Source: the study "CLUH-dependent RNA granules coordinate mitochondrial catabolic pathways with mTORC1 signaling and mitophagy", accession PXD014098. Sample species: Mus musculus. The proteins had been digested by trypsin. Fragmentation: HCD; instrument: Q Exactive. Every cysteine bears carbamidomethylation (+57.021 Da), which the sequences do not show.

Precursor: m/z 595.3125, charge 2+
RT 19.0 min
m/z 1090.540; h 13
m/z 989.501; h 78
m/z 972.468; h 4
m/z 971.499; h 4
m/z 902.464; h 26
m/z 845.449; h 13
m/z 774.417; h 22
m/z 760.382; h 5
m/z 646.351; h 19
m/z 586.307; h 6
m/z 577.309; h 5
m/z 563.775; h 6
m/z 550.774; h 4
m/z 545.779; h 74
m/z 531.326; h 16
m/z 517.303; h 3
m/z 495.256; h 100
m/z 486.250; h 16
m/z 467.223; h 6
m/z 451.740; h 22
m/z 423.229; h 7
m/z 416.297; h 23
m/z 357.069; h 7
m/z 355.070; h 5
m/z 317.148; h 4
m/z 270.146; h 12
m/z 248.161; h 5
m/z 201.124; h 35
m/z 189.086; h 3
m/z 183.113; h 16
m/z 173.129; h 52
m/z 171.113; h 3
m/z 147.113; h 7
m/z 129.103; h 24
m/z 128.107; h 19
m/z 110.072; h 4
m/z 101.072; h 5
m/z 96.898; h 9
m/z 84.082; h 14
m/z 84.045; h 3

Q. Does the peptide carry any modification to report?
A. No, none.

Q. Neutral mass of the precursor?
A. The neutral mass is 1188.610 Da, from (m/z − 1.00728) × 2.

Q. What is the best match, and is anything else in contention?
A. VTSGAQDDLRK
Posterior probability: 99%
Next best: -

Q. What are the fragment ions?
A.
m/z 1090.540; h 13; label y10
m/z 989.501; h 78; label y9
m/z 972.468; h 4; label y9-NH3
m/z 971.499; h 4; label y9-H2O
m/z 902.464; h 26; label y8
m/z 845.449; h 13; label y7
m/z 774.417; h 22; label y6
m/z 760.382; h 5; label none
m/z 646.351; h 19; label y5
m/z 586.307; h 6; label prec-H2O(2+)
m/z 577.309; h 5; label none
m/z 563.775; h 6; label none
m/z 550.774; h 4; label none
m/z 545.779; h 74; label y10(2+)
m/z 531.326; h 16; label y4
m/z 517.303; h 3; label none
m/z 495.256; h 100; label y9(2+)
m/z 486.250; h 16; label y9-H2O(2+)
m/z 467.223; h 6; label none
m/z 451.740; h 22; label y8(2+)
m/z 423.229; h 7; label y7(2+)
m/z 416.297; h 23; label y3
m/z 357.069; h 7; label none
m/z 355.070; h 5; label none
m/z 317.148; h 4; label int. TSGA
m/z 270.146; h 12; label b3-H2O
m/z 248.161; h 5; label none
m/z 201.124; h 35; label b2
m/z 189.086; h 3; label int. TS
m/z 183.113; h 16; label b2-H2O
m/z 173.129; h 52; label a2
m/z 171.113; h 3; label none
m/z 147.113; h 7; label y1
m/z 129.103; h 24; label y1-H2O
m/z 128.107; h 19; label none
m/z 110.072; h 4; label none
m/z 101.072; h 5; label Q immonium
m/z 96.898; h 9; label none
m/z 84.082; h 14; label K-NH3 immonium
m/z 84.045; h 3; label Q-NH3 immonium

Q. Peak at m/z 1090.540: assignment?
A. Peak at m/z 1090.540, assigned y10: the last 10 residues (TSGAQDDLRK), charge 1+.